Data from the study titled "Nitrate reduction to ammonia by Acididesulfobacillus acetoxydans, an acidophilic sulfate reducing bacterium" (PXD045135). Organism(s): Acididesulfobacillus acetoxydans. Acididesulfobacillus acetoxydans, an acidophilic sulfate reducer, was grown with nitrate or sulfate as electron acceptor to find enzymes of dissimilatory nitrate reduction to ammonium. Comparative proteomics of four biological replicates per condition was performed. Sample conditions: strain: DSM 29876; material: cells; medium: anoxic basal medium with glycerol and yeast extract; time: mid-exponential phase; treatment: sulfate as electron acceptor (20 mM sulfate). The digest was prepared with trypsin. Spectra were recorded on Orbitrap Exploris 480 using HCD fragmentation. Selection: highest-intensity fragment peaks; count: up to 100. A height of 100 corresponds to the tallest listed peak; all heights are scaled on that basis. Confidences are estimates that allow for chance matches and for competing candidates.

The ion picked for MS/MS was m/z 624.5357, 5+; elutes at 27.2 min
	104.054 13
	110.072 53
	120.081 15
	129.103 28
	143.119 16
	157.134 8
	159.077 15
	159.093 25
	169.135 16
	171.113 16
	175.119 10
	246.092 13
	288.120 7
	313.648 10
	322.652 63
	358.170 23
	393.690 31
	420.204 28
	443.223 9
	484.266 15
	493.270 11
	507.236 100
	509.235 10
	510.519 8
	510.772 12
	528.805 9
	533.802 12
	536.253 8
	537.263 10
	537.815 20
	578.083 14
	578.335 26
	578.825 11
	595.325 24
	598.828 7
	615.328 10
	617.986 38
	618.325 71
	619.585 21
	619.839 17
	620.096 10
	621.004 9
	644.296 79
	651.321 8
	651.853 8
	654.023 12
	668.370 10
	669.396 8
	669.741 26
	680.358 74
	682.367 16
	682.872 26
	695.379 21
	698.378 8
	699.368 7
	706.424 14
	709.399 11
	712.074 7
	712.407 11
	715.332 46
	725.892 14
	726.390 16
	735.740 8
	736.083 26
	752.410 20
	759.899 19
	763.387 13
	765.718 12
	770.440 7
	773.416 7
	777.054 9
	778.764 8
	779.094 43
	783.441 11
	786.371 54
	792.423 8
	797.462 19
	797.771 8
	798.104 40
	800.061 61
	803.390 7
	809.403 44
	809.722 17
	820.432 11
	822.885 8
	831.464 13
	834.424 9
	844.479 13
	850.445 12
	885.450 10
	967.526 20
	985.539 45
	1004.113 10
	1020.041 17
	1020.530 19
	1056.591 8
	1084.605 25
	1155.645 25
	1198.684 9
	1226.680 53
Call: LGTQGLQWPVPTAEHPGTKFLHEGKFSR 90%
Modified residues: none | Calculated mass: 3117.6148 Da | Backbone bonds with an ion: 7 of 27 | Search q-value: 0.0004 | Organism: Acididesulfobacillus acetoxydans | Residues the ladder does not order: L1-G2, T3-L6, W8-V10, P11-H15, P16-G17, T18-S27
Fragment annotation:
mz,ion
175.119,y1
752.410,y13(2+)
1020.041,y18(2+)
680.358,y18(3+)
850.445,y22(3+)
171.113,b2
698.378,b7
885.450,b17(2+)
695.379,y12-NH3(2+)
143.119,a2
110.072,imm(H)
120.081,imm(F)
159.093,imm(W)
Further peaks fit a co-eluting peptide: GLLERIDTSVAAHSGMGR/3 at m/z 623.99, with y4 420.204, y5 507.236, y6 644.296, y7 715.332, y8 786.371, b9 985.539, b10 1084.605, b11 1155.645, b12 1226.680